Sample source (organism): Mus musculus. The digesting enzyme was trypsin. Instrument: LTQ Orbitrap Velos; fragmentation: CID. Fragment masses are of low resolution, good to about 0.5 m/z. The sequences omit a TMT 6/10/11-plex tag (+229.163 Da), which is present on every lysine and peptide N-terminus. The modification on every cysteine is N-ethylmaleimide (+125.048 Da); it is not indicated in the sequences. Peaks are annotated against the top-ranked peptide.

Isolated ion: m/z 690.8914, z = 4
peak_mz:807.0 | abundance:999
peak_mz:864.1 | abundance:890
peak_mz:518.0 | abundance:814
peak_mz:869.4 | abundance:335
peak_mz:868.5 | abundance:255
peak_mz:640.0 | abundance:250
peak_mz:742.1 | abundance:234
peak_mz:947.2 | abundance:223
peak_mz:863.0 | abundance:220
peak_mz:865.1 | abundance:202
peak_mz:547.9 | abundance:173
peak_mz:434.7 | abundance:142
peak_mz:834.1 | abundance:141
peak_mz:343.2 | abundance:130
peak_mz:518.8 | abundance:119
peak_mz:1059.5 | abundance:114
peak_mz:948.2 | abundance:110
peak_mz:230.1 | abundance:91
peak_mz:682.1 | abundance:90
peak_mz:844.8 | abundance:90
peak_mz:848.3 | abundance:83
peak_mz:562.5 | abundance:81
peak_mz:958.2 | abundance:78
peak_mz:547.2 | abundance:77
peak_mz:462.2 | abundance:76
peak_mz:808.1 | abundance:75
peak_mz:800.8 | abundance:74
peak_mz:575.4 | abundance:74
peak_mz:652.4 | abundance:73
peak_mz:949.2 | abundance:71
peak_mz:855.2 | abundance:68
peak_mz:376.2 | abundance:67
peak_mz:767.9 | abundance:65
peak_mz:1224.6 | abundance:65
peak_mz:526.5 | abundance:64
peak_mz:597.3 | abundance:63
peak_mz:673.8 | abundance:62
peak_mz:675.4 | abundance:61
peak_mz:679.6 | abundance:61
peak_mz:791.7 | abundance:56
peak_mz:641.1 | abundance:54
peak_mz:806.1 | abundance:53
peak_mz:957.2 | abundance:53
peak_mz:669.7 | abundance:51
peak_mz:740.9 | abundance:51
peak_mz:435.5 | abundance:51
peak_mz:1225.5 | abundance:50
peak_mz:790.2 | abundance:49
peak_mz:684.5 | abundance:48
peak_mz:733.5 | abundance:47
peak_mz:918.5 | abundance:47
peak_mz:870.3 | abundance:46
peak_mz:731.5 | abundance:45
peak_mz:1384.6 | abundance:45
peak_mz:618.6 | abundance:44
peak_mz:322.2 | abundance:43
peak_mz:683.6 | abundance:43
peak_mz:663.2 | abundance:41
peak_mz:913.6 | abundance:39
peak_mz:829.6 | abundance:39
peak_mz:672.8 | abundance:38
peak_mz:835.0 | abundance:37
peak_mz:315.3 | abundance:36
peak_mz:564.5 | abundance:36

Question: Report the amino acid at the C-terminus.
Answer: Arginine, written R.

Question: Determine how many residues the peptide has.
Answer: 20 residues.

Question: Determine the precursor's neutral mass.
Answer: Result 2759.536 Da; calc: (m/z − 1.00728) × 4.

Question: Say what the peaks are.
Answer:
ion	m/z
y8++	518.0
y9++	575.4
y10++	640.0
y12++	740.9
y14++	834.1
y16++	947.2
b1+	343.2
b4+	868.5
b4++	434.7
b6++	547.9
b7++	597.3
b9++	684.5
b10++	742.1
b12++	864.1
b13++	913.6
b15++	1059.5
b19+++	863.0
a1+	315.3

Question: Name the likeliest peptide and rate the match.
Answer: LPAKPEVSSDEDVQYRVITR
Probability correct: 0.99

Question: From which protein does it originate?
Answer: Trifunctional enzyme subunit alpha, mitochondrial (Hadha, Q8BMS1), residues 661 to 680.

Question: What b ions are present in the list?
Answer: b1, b4, b6, b7, b9, b10, b12, b13, b15 and b19.

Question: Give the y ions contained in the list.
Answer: y8, y9, y10, y12, y14 and y16.